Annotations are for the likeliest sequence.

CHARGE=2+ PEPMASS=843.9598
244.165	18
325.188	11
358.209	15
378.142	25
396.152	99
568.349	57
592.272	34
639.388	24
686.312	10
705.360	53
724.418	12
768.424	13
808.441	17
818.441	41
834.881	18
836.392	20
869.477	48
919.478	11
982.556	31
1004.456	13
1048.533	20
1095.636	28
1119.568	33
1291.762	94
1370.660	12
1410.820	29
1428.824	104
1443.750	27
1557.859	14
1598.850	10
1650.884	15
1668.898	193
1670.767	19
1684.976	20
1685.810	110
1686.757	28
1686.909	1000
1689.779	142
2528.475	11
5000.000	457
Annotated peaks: 244.165 (y2) | 358.209 (y3) | 568.349 (y5) | 639.388 (y6) | 768.424 (y7) | 869.477 (y8) | 982.556 (y9) | 1095.636 (y10) | 1291.762 (y12) | 1428.824 (y13) | 1557.859 (y14) | 396.152 (b3) | 592.272 (b5) | 705.360 (b6) | 818.441 (b7) | 919.478 (b8) | 1048.533 (b9) | 1119.568 (b10) | 1443.750 (b13) | 1410.820 (y13-H2O) | 378.142 (b3-H2O) | 1686.909 (parent) | 325.188 (internal-PLN)
First choice: EEHPVLLTEAPLNPK
Assignment confidence: 90%
Also possible: EEHPVLITEAPLNPK, 10%
Intensity explained: 62%
Backbone bonds with an ion: 11 of 14
Precursor neutral mass: 1685.905 Da
Order taken from the database: P4-V5, P11-L12, P14-K15

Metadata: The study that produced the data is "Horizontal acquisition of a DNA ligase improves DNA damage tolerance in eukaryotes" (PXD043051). Source organism: Adineta vaga. Recorded for this sample: material: whole animal soluble protein extract. Protease: trypsin. Acquisition instrument: timsTOF Pro.